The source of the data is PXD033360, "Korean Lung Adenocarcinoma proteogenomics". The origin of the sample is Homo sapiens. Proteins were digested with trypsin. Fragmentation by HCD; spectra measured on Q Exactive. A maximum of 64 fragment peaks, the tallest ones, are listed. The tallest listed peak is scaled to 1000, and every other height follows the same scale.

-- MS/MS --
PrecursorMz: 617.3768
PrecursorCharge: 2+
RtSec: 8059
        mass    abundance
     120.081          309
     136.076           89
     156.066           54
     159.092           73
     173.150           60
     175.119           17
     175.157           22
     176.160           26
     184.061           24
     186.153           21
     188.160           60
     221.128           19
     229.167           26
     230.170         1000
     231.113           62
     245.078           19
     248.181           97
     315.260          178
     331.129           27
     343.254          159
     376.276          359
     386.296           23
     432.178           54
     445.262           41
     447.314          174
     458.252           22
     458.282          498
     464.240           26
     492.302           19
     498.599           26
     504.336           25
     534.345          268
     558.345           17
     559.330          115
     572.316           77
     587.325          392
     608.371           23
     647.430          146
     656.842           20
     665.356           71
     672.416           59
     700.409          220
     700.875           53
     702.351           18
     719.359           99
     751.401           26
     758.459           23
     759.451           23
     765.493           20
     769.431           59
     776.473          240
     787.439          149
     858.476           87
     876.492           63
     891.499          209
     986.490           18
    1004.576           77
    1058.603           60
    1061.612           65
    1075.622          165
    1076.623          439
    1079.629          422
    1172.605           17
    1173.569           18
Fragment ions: 376.276 is y1 +K[+229.1629]; 447.314 is y2 +A; 534.345 is y3 +S; 647.430 is y4 +L; 776.473 is y5 +E; 891.499 is y6 +D; 343.254 is b1 +[+229.1629]-L; 458.282 is b2 +D; 587.325 is b3 +E; 700.409 is b4 +L; 787.439 is b5 +S; 858.476 is b6 +A; 758.459 is y5-H2O; 759.451 is y5-NH3; 769.431 is b5-H2O; 315.260 is a1; 559.330 is a3; 672.416 is a4; 608.371 is parent-H2O^2+; 245.078 is int DE; 230.170 is tag ion
First choice: [+229.1629]-LDELSAK[+229.1629]
Match probability: 0.99
Modified residues: a TMT 6/10/11-plex tag on the N-terminus and a TMT 6/10/11-plex tag on K7
Formula: C49[13C]8H98N10[15N]2O17
Theoretical neutral mass: 1232.7382 Da
Matched intensity: 60%
Bonds covered: 6 of 6
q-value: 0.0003
Source protein: Structural maintenance of chromosomes protein 3 (SMC3, Q9UQE7)
Residues: 239-245
Species: Homo sapiens
Order not shown by the fragments: none